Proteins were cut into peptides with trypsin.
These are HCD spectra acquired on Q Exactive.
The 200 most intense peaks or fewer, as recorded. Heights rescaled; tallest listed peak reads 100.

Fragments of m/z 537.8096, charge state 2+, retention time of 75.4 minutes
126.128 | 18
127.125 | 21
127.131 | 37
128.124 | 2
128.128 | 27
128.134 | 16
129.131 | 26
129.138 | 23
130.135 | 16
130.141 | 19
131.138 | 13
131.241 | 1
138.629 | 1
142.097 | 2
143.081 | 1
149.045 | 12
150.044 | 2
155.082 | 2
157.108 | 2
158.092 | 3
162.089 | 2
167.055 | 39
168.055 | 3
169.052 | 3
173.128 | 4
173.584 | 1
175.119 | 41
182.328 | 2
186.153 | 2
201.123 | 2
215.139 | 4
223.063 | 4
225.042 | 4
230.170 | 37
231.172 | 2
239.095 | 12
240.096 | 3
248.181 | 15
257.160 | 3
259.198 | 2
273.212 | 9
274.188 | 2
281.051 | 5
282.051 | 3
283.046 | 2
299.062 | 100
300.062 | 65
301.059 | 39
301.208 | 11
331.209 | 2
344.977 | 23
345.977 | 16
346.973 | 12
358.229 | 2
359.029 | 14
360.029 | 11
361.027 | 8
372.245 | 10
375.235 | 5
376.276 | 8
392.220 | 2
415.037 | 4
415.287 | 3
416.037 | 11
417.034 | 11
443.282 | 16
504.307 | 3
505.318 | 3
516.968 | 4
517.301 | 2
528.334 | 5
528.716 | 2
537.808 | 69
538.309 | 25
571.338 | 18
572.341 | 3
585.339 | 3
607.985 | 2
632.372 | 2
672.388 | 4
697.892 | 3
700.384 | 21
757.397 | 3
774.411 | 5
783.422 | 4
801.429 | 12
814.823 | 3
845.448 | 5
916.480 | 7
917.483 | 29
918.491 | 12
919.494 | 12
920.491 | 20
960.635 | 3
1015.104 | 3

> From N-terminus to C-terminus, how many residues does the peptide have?
Residue count: 8.

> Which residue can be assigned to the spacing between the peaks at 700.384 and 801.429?
Here the gap is 101.045, a match for threonine (T) with its residue mass of 101.048.

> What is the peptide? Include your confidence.
(tmt)-AAAQETVR
Confidence: very strong, 99%

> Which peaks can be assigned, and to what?
tag reporter (126.128), tag reporter (127.125), tag reporter (127.131), tag reporter (128.124), tag reporter (128.128), tag reporter (128.134), tag reporter (129.131), tag reporter (129.138), tag reporter (130.135), tag reporter (130.141), tag reporter (131.138), y1-H2O (157.108), y1-NH3 (158.092), y1 (175.119), tag ion (230.170), tag ion M+1 (231.172), y2-NH3 (257.160), a1 (273.212), y2 (274.188), b1 (301.208), b2 (372.245), y3 (375.235), a3 (415.287), b3 (443.282), precursor^2 (537.808), precursor^2 M+1 (538.309), b4 (571.338), b4 M+1 (572.341), a5 (672.388), b5 (700.384), y7 (774.411), b6-H2O (783.422), b6 (801.429)

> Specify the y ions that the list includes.
y1, y2, y3 and y7.